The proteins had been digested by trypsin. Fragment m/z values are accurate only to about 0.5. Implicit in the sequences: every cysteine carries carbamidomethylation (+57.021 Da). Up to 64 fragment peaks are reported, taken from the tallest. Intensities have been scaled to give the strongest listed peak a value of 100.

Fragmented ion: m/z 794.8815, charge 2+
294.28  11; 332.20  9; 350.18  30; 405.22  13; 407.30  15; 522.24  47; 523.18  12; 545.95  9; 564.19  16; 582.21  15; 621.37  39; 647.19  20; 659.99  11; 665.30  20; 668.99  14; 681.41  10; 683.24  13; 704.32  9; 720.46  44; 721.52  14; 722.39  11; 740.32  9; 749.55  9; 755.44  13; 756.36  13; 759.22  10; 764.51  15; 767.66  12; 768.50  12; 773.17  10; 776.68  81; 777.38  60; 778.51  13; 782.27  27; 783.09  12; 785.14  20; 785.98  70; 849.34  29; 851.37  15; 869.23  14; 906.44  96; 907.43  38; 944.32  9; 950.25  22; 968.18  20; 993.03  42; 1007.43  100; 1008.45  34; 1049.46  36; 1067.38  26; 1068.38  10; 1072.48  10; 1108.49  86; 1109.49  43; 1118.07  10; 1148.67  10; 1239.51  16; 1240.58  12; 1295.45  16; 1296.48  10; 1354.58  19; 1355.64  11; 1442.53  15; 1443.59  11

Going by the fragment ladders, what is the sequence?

The precursor appears at m/z 794.8815 with charge 2+; its neutral mass is 1587.748 Da.

The y-ion series, read from the C-terminus, with a start of 19.018 (water plus a proton):
y(n) 407.30: +388.28 = a stretch of undetermined residues
y(n) 522.24: +114.94 = D
y(n) 621.37: +99.13 = V
y(n) 720.46: +99.09 = V
y(n) 849.34: +128.88 = E
y(n) 906.44: +57.10 = G
y(n) 1007.43: +100.99 = T
y(n) 1108.49: +101.06 = T
y(n) 1239.51: +131.02 = M
y(n) 1354.58: +115.07 = D
Interval from the last y ion to the full peptide (MH+): 234.18 = maybe A + Y, or F + S, or H + P, or M(+15.99) + S; order not shown

b ions read from the N-terminal end; the starting point is a proton (1.007):
b(n) 350.18: +349.17 = maybe W + Y; order not shown
b(n) 582.21: +232.03 = maybe M + T; order not shown
b(n) 683.24: +101.03 = T
b(n) 740.32: +57.08 = G
b(n) 869.23: +128.91 = E
b(n) 968.18: +98.95 = V
b(n) 1067.38: +99.20 = V
b(n) 1295.45: +228.07 = maybe D + L/I, or E + V, or M + P, or N + N; order not shown
b(n) 1442.53: +147.08 = F
From the last b ion to the whole peptide (MH+, less water): 128.22 = K/Q

Given the precursor mass, the b ion at 1295.45 and the y ion at 407.30 break bonds that are 112.99 apart: L/I

Sequence with mass gaps: <gap 234.18>DMTTGEVVDLF(K/Q). L = Leu or Ile.

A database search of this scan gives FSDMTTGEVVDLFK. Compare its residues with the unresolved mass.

The gap of 234.18 is FS, calculated 234.100.
Total: 1587.749 Da calculated, 1587.748 Da from the precursor.

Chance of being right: 99%
Fragment assignments: {"350.18": "b3", "407.30": "y3", "522.24": "y4", "523.18": "y4 isotope", "564.19": "b5-H2O", "582.21": "b5", "621.37": "y5", "683.24": "b6", "720.46": "y6", "721.52": "y6 isotope", "740.32": "b7", "785.98": "prec-H2O^2+", "849.34": "y7", "869.23": "b8", "906.44": "y8", "907.43": "y8 isotope", "950.25": "b9-H2O", "968.18": "b9", "1007.43": "y9", "1008.45": "y9 isotope", "1049.46": "b10-H2O", "1067.38": "b10", "1068.38": "b10 isotope", "1108.49": "y10", "1109.49": "y10 isotope", "1239.51": "y11", "1240.58": "y11 isotope", "1295.45": "b12", "1296.48": "b12 isotope", "1354.58": "y12", "1355.64": "y12 isotope", "1442.53": "b13", "1443.59": "b13 isotope"}